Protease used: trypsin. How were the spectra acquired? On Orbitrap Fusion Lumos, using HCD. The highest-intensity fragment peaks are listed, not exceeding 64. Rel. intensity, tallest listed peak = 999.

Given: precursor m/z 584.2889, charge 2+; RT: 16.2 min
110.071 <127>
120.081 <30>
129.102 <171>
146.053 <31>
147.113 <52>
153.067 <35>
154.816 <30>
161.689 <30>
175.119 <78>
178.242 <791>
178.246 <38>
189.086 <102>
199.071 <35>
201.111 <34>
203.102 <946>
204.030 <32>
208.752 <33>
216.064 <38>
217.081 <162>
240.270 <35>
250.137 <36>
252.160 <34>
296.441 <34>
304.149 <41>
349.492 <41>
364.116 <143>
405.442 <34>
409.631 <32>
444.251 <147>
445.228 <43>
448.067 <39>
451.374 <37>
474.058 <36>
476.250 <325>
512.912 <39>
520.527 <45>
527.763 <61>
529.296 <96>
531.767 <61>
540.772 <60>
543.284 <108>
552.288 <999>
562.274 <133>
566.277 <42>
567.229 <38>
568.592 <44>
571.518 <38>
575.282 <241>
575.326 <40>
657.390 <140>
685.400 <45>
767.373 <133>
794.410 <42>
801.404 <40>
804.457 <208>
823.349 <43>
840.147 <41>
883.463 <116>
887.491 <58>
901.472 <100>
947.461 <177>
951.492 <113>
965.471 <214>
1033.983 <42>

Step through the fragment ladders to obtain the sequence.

Precursor: m/z 584.2889; charge: 2+; neutral mass: 1166.563 Da.

y ladder (C-terminus first), start = water + proton (19.018):
y2 203.102: +184.084 = a gap that fits P + S (order open)
y3 304.149: +101.047 = T
y5 529.296: +225.147 = a gap that fits K + P (order open)
y6 657.390: +128.094 = K
y7 804.457: +147.067 = F
y8 951.492: +147.035 = M(+15.99)
Last y ion to MH+: 216.08 = a gap that fits C + L/I, or D + T, or E + S (order open)

Reading from the N-terminal end, the b series starts at a proton (1.007):
b2 217.081: +216.074 = a gap that fits C + L/I, or D + T, or E + S (order open)
b3 364.116: +147.035 = M(+15.99)
b 767.373: +403.257 = a gap of unknown composition
b 965.471: +198.098 = a gap that fits P + T (order open)
How far from the last b ion to MH+ minus water? 184.09 = a gap that fits P + S (order open)

Between the cleavages of b 767.373 and y 529.296, by the precursor mass: 128.09 = K
Between the cleavages of b 767.373 and y 304.149, by the precursor mass: 97.06 = P

Combined: [gap 216.074]M[+15.9949]FKKPT[gap 184.084]. These steps give only the mass of each gap.

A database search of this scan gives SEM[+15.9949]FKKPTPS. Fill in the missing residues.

216.074 Da is SE, whose residues add up to 216.075.
184.084 Da is PS, whose residues add up to 184.085.
Its calculated mass is 1166.564 Da, and the precursor gives 1166.563.

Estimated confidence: 0.99
Labelled peaks: 203.102 [y2], 304.149 [y3], 529.296 [y5], 657.390 [y6], 804.457 [y7], 951.492 [y8], 476.250 [y8^2], 540.772 [y9^2], 217.081 [b2], 364.116 [b3], 767.373 [b6], 965.471 [b8], 531.767 [b9^2], 887.491 [y8-CH4SO], 444.251 [y8-CH4SO^2], 199.071 [b2-H2O], 901.472 [b8-CH4SO], 947.461 [b8-H2O], 189.086 [a2], 552.288 [prec-CH4SO^2], 575.282 [prec-H2O^2], 120.081 [imm(F)]